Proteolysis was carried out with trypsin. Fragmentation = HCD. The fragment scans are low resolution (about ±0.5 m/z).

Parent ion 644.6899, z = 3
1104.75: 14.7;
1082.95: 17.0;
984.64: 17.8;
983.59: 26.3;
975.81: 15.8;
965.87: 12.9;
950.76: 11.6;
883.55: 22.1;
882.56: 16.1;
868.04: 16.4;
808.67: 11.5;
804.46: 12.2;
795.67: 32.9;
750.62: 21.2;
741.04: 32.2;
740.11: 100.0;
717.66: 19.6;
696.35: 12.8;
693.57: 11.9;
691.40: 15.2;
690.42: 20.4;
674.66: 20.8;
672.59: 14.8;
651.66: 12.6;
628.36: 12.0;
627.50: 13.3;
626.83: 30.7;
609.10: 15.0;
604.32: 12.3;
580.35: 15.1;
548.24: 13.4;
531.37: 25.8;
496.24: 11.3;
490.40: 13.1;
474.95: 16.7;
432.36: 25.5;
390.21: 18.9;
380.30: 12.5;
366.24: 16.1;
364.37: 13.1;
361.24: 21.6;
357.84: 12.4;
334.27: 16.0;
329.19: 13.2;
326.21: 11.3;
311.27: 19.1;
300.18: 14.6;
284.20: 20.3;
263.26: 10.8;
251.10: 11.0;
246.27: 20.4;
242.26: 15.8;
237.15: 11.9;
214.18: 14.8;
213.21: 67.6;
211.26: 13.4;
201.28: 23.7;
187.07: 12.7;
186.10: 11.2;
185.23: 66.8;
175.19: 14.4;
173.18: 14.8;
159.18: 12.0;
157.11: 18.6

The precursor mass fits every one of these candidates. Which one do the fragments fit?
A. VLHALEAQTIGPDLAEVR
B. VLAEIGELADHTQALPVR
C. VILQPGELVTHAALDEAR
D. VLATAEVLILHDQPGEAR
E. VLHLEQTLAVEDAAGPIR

C
b and y ions with a match: 4 for A, 5 for B, 11 for C, 8 for D and 4 for E.

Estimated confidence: 99%
Fragment ions: 175.19 y1 | 246.27 y2 | 490.40 y4 | 882.56 y8 | 983.59 y9 | 740.11 y14²⁺ | 213.21 b2 | 185.23 a2 | 984.64 y9 M+1